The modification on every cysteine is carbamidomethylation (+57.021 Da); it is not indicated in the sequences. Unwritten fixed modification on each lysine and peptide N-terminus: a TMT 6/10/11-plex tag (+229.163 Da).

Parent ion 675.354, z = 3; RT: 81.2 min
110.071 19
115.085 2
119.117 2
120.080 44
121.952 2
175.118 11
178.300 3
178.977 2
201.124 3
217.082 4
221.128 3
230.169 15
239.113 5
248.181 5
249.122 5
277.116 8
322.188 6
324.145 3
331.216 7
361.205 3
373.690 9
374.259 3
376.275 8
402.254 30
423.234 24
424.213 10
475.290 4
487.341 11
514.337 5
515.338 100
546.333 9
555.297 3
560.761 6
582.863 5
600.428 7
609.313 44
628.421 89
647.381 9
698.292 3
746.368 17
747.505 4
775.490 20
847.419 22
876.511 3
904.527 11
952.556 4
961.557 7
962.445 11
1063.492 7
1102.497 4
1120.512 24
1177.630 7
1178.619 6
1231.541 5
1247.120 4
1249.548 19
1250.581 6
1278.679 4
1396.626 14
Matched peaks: y1 +R 175.118 | y2 +F 322.188 | y3 +T 423.234 | y4 +W 609.313 | y5 +H 746.368 | y5²⁺ 373.690 | y6 +T 847.419 | y6²⁺ 424.213 | y7 +D 962.445 | y8 +T 1063.492 | y9 +G 1120.512 | y9²⁺ 560.761 | y10 +E 1249.548 | y11 +F 1396.626 | b1 +T 331.216 | b2 +A 402.254 | b3 +L 515.338 | b4 +I 628.421 | b5 +F 775.490 | b6 +E 904.527 | b7 +G 961.557 | b9 +TD 1177.630 | b10 +T 1278.679 | y9-H2O 1102.497 | y10-H2O 1231.541 | a2 374.259 | a3 487.341 | a4 600.428 | internal TD 217.082 | internal TF-CO 221.128 | internal TH 239.113 | internal TF 249.122 | internal FE 277.116 | internal HW 324.145 | imm. H 110.071 | imm. F 120.080 | intact tag 230.169
Candidate peptides: {"TALIFEGTDTHWTFR": "near certain"}
Mods: only the fixed ones | Molecular formula: C91[13C]4H139N22[15N]O26 | Calculated monoisotopic mass: 2023.0366 Da | Matched intensity: 87% | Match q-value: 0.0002 | Precursor neutral mass: 2023.040 Da | Residues the ladder does not order: none

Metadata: The study covers Homo sapiens and Mus musculus. Sample conditions: method: TMT isobaric labelling, high pH reversed-phase fractionation, nanoLC-MS/MS DDA; fraction: fraction 3. Proteins were cut into peptides with trypsin. Ions fragmented via HCD.